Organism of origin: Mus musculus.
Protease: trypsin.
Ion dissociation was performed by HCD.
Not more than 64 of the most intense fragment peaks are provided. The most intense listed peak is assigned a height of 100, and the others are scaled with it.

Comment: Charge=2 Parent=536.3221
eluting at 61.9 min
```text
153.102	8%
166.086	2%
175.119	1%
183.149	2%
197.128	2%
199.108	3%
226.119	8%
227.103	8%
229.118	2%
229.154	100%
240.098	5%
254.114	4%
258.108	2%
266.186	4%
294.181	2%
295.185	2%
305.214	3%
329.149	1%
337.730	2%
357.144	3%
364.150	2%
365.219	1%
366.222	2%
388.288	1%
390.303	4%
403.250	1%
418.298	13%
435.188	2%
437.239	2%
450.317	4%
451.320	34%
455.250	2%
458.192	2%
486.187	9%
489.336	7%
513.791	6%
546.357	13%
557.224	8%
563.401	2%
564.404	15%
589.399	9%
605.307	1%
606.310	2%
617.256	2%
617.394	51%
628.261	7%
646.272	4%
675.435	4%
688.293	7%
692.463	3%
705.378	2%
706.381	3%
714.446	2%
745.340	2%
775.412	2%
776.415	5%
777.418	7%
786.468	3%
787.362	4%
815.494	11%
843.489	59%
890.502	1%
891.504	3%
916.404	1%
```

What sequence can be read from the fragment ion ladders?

The precursor ion at m/z 536.3221 carries charge 2+, so its neutral mass is 1070.630 Da.

b ions read from the N-terminal end; the starting point is a proton (1.007):
b1 418.298: +417.291 = L/I with the terminal +304.21
b2 489.336: +71.038 = A
b3 546.357: +57.021 = G
b4 617.394: +71.037 = A
b5 714.446: +97.052 = P
b6 843.489: +129.043 = E
Step from the final b ion to the whole peptide (MH+ - H2O): 210.14 = possibly L/I + P (order not shown)

From these steps alone: [+304.2071]-LAGAPE<gap 210.14>. Each L may be isoleucine.

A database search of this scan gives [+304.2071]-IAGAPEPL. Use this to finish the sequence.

210.14 = PL (calculated 210.137)
The peptide's calculated mass is 1070.630 Da.

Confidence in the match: high, 98%
Ions assigned: internal-PE-CO (199.11), internal-GAP (226.12), internal-PE (227.10), y2 (229.15), intact tag (305.21), a1 (390.30), b1 (418.30), y4-H2O (437.24), y4 (455.25), b2 (489.34), b3 (546.36), a4 (589.40), b4 (617.39), b5 (714.45), a6 (815.49), b6 (843.49)